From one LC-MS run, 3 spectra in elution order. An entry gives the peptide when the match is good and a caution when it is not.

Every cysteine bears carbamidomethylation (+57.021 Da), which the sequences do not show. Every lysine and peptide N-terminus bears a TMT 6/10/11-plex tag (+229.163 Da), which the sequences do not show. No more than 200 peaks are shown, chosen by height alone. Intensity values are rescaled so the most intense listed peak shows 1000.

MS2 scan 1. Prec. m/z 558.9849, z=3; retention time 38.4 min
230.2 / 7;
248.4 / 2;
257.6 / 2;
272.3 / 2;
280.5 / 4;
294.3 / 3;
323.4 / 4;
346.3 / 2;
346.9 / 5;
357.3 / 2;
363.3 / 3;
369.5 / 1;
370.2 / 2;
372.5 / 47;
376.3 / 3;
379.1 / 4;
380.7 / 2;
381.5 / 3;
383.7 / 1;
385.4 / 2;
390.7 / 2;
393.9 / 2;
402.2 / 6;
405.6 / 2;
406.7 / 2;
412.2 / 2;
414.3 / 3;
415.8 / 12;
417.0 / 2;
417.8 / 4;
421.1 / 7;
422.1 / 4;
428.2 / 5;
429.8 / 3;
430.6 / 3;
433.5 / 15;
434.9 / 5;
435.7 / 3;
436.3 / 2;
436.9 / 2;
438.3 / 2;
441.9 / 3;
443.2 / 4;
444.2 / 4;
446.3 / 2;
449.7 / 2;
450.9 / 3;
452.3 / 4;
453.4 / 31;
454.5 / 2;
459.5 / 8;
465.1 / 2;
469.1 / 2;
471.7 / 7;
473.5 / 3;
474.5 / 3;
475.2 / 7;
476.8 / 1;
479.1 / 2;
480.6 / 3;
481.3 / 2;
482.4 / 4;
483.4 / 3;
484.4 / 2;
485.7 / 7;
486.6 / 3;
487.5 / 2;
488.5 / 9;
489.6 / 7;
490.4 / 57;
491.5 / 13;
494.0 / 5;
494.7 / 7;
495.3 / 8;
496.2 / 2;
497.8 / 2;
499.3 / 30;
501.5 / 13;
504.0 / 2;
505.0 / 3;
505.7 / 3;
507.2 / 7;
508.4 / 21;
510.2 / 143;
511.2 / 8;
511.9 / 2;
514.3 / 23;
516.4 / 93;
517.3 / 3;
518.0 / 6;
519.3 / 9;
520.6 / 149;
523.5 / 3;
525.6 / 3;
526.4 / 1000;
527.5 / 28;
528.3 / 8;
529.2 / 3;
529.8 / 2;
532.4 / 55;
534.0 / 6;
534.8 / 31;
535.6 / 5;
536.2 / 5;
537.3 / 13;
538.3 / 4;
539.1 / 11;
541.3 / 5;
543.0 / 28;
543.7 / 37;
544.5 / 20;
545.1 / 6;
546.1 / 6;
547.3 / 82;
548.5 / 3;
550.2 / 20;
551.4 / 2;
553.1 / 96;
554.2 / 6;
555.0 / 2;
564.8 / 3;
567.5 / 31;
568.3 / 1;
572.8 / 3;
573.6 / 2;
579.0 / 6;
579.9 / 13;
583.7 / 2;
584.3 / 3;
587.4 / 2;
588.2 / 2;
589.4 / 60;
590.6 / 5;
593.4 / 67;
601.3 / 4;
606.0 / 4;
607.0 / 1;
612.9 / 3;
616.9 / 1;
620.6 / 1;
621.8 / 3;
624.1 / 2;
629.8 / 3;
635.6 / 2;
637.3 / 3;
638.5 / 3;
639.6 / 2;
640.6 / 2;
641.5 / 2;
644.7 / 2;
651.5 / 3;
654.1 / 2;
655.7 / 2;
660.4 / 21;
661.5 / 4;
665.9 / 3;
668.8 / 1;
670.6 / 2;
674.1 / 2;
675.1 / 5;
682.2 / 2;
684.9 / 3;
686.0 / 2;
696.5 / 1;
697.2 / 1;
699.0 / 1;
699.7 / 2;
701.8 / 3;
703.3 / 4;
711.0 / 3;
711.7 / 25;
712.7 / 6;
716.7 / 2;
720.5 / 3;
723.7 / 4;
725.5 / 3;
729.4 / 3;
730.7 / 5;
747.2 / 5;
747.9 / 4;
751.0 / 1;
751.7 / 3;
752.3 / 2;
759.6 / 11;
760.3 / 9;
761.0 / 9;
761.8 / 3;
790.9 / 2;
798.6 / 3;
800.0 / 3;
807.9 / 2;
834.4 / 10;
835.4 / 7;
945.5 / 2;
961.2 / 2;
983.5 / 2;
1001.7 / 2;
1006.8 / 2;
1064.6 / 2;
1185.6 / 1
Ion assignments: 526.4 parent-H3PO4 3+, 553.1 parent-H2O 3+, 593.4 b7 2+, 589.4 y4, 490.4 y3, 372.5 b3-H3PO4 2+, 543.7 b6 2+, 534.8 b6-H2O 2+, 499.3 b5-H2O 2+, 660.4 y5, 508.4 b5 2+, 544.5 b7-H3PO4 2+, 491.5 y3 13C, 590.6 y4 13C, 661.5 y5 13C
Possible identities: {"KSS(+79.97)SSAVGGK": "possible", "KS(+79.97)SSSAVGGK": "unlikely", "KSSS(+79.97)SAVGGK": "unlikely"}
The fragments leave the site open.
Protein: MAP/microtubule affinity-regulating kinase 3 (Mark3, Q03141)

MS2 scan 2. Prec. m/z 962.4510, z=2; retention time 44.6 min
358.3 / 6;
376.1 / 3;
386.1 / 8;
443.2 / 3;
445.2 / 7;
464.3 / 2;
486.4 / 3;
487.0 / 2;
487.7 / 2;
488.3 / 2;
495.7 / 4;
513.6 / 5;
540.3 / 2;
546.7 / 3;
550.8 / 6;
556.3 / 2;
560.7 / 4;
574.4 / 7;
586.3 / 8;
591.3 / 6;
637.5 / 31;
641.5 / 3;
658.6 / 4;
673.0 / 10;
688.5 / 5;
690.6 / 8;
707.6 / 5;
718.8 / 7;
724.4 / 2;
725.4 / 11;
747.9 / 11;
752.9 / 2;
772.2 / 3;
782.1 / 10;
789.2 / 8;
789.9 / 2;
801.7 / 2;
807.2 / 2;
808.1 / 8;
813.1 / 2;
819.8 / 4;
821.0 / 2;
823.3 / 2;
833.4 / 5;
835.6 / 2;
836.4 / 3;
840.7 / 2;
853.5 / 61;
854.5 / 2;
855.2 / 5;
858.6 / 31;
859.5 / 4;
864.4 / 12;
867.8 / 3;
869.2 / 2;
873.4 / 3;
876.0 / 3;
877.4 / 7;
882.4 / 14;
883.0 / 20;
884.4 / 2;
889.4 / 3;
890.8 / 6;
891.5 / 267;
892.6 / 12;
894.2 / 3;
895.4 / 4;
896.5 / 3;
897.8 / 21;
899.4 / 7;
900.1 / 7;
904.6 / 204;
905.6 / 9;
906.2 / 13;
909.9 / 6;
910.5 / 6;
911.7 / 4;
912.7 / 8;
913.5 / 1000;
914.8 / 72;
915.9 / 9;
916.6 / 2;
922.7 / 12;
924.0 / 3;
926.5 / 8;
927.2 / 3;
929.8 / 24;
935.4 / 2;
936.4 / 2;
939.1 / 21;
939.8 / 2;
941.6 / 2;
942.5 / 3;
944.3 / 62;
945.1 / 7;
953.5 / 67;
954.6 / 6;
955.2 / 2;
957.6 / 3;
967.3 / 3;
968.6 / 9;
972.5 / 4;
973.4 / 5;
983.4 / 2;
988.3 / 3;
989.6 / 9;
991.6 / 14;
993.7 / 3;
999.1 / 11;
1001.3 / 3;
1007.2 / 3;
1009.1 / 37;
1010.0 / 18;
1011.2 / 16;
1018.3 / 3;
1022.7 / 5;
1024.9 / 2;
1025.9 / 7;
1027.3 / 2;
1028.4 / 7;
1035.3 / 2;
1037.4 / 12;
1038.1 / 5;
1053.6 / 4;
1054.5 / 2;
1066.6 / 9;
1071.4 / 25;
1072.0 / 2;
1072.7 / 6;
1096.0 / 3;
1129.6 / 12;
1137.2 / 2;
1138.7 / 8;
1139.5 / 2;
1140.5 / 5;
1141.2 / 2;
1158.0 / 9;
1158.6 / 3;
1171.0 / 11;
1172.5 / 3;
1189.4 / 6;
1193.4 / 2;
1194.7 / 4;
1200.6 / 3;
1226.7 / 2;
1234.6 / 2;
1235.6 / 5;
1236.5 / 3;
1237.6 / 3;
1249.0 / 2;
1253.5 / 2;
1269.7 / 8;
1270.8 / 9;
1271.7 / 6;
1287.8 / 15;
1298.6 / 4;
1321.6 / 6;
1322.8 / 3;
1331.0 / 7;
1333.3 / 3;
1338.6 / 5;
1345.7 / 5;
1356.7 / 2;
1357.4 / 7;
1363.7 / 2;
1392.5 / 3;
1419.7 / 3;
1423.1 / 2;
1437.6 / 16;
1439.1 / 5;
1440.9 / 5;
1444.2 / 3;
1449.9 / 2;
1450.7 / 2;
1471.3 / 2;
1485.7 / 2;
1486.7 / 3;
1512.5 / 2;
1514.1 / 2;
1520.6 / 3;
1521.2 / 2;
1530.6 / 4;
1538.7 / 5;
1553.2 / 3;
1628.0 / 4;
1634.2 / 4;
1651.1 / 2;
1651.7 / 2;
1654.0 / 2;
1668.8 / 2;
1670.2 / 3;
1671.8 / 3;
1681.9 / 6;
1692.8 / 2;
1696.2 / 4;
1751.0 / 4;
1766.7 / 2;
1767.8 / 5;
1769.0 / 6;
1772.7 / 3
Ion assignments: 913.5 parent-H3PO4 2+, 953.5 parent-H2O 2+, 853.5 y6, 637.5 y4, 858.6 b7-H3PO4, 1071.4 b8, 859.5 b7-H3PO4 13C, 854.5 y6 13C
Possible identities: {"GVTSNTS(+79.97)DSESSSK": "possible", "GVTS(+79.97)NTSDSESSSK": "unlikely", "GVTSNT(+79.97)SDSESSSK": "unlikely"}
The fragments leave the site open.

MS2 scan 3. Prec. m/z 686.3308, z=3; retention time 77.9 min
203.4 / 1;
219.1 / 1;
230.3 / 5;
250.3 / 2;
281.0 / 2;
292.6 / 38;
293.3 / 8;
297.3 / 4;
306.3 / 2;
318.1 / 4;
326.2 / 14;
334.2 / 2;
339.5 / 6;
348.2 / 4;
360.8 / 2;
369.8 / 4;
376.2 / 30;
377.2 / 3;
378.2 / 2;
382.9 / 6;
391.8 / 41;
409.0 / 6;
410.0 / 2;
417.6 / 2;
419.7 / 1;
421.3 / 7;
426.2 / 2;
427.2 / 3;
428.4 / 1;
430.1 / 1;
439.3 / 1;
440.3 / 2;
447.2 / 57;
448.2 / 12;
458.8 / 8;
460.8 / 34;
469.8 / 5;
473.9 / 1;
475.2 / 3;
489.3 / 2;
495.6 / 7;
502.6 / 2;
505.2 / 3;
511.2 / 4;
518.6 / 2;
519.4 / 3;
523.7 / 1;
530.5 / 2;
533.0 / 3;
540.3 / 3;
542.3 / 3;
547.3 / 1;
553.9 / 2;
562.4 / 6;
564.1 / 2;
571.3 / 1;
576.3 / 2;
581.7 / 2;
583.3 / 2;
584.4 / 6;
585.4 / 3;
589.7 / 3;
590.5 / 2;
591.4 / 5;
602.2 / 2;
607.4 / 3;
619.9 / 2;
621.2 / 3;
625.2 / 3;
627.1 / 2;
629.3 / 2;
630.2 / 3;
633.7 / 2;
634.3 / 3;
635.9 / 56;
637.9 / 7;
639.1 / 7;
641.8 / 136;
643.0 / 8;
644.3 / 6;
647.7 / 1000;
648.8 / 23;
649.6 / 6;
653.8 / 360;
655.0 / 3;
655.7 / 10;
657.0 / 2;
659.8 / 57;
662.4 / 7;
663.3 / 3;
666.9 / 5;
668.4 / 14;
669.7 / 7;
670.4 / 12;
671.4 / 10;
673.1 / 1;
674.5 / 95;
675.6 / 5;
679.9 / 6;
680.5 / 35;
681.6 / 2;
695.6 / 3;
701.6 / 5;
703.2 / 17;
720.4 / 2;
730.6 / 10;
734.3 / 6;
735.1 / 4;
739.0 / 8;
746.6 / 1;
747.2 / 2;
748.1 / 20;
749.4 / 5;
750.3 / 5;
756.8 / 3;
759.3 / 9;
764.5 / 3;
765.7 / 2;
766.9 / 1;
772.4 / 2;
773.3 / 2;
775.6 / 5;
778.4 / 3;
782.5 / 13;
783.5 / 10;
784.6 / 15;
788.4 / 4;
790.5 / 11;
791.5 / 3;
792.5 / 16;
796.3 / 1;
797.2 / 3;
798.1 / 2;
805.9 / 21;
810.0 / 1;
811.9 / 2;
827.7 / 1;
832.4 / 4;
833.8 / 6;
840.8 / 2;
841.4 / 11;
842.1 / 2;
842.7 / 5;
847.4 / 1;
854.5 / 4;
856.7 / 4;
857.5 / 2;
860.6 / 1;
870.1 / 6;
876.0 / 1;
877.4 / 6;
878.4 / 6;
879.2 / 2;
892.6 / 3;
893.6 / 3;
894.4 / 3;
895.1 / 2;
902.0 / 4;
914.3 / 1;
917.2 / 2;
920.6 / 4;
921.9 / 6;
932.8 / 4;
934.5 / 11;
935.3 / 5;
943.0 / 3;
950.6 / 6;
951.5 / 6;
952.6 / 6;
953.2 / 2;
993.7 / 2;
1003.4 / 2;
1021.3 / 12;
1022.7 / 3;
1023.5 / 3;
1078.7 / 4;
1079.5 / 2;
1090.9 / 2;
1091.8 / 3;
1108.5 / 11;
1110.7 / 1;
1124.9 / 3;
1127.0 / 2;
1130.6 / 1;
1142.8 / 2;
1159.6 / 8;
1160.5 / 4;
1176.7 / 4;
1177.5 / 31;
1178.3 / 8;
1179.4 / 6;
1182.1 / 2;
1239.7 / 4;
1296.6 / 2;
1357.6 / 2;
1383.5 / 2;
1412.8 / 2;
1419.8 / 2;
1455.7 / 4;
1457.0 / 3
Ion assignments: 653.8 parent-H3PO4 3+, 447.2 y2, 391.8 y5 2+, 292.6 y3 2+, 680.5 parent-H2O 3+, 1177.5 b9-H3PO4, 376.2 y1, 805.9 b12 2+, 448.2 y2 13C, 1178.3 b9-H3PO4 13C, 377.2 y1 13C
Possible identities: {"FYYSSGSSS(+79.97)PTHAK": "probable", "FYYSSGSS(+79.97)SPTHAK": "unlikely"}
The fragments leave the site open.
Mass error: -0.1 ppm; Protein: Claudin-11 (Cldn11, Q60771)

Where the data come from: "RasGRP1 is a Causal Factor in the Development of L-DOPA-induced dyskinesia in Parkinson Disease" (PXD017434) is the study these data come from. This one is from Mus musculus. Recorded for this sample: material: striatum; treatment: L-DOPA; extract: phosphopeptide enrichment (Fe-NTA). Enzyme: trypsin. The mass spectrometer used was Orbitrap Fusion, with CID as the fragmentation method. Fragment tolerance: 0.5 m/z.